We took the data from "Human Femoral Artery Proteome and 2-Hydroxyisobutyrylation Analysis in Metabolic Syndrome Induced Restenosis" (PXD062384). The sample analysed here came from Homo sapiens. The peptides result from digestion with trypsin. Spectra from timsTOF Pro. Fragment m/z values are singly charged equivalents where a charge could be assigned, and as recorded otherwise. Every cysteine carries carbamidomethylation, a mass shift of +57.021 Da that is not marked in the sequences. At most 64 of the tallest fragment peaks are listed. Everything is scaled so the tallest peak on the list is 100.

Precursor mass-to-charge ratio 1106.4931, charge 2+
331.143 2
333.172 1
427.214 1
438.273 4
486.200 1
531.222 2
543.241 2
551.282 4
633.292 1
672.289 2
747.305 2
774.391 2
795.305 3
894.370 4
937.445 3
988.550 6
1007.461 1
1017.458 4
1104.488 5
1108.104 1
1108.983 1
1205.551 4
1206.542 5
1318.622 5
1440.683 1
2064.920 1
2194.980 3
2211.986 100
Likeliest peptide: FSEEACAVLTSPTFEACHR (0.90)
Chemical formula: C94H142N26O32S2
Error: -0.4 ppm
Explained intensity: 77%
Protein: von Willebrand factor (VWF, P04275)
Taxon: Homo sapiens
Order not fixed by the main ion series: S2-A7, P12-F14, A16-R19
What each peak is: y4 (543.241), y5 (672.289), b7 (795.305), b8 (894.370), b9 (1007.461), y8 (1017.458), y9 (1104.488), y10 (1205.551), y11 (1318.622), y18 (2064.920), precursor (2211.986)